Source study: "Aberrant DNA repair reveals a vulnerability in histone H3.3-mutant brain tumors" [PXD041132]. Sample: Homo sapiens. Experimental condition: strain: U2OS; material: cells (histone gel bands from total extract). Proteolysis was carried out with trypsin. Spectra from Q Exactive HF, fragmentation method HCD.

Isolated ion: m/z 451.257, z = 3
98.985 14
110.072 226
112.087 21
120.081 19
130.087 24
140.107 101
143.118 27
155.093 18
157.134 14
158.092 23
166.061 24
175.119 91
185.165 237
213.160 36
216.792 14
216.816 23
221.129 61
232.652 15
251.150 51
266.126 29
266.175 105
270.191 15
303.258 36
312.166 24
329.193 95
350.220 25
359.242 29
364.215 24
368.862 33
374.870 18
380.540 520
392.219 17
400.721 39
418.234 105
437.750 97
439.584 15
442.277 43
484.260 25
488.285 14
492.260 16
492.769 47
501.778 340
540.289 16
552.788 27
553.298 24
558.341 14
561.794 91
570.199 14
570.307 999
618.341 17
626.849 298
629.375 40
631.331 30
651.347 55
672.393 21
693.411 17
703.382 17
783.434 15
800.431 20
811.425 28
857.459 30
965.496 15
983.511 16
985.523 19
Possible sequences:
1. VLHQFRELPGR	almost certain, 99%
Modifications: none; Formula: C61H98N20O15; Intensity explained: 77%; Observed mass: 1350.749 Da
Peak annotations: 175.119 y1, 329.193 y3, 442.277 y4, 364.215 y6++, 437.750 y7++, 501.778 y8++, 570.307 y9++, 380.540 y9+++, 626.849 y10++, 418.234 y10+++, 213.160 b2, 350.220 b3, 158.092 y1-NH3, 312.166 y3-NH3, 857.459 y7-NH3, 985.523 y8-NH3, 492.769 y8-H2O++, 561.794 y9-NH3++, 618.341 y10-NH3++, 185.165 a2, 251.150 LH internal, 266.126 HQ internal, 110.072 immonium H, 112.087 immonium R-NH3, 120.081 immonium F